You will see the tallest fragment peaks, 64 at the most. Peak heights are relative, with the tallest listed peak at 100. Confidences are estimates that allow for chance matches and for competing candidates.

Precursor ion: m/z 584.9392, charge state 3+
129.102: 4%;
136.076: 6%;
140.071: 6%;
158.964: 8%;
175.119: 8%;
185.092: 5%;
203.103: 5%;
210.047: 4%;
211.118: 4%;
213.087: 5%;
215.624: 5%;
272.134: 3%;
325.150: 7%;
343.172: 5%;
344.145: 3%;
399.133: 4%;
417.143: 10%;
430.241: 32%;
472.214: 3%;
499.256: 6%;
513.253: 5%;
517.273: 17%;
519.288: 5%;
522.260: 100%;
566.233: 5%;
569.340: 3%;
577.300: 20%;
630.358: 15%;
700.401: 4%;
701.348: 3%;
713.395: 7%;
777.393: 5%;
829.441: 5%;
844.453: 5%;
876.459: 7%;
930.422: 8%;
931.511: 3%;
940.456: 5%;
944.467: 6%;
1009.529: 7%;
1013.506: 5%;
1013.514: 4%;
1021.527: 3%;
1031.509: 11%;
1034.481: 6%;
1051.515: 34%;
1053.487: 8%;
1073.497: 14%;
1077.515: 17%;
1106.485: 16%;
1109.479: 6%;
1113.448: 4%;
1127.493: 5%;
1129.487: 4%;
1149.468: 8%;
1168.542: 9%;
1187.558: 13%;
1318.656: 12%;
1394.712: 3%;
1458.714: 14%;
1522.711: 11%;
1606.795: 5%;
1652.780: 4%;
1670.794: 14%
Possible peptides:
#1 ETGM[Oxidation]LQHYM[Oxidation]LSPASR [99%]
Chemical formula: C73H117N21O25S2
Mass error: -0.8 ppm
Explained intensity: 33%
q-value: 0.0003
Precursor neutral mass: 1751.796 Da
Stretches of unproven order: E1-T2, G3-M4, L5-Q6, P12-S14
Labelled peaks:
ion	m/z
imm(Y)	136.076
y1	175.119
a2	203.103
b2-H2O	213.087
y4^2	215.624
b4-H2O	417.143
y4	430.241
y5	517.273
y6	630.358
y7-CH4SO	713.395
y7	777.393
y8-CH4SO	876.459
y8	940.456
y9-CH4SO	1013.514
y9	1077.515
y10-H2O	1187.558
y11	1318.656
y13-CH4SO	1458.714
y13	1522.711

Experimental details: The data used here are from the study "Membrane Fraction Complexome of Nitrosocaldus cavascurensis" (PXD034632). organism=Candidatus Nitrosocaldus cavascurensis. Experimental condition: material: cell membrane fraction; medium: freshwater medium with 1 mM ammonium chloride and 1 mM pyruvate; setting: bioreactor batch culture at 68 °C, pH 7.0; extract: n-dodecyl-beta-D-maltoside solubilized membrane proteins, blue-native PAGE gel bands. Digestion of the proteins employed trypsin. Acquired on Q Exactive HF. Multiply charged fragments may be listed at their singly charged m/z, since the data were charge-deconvoluted.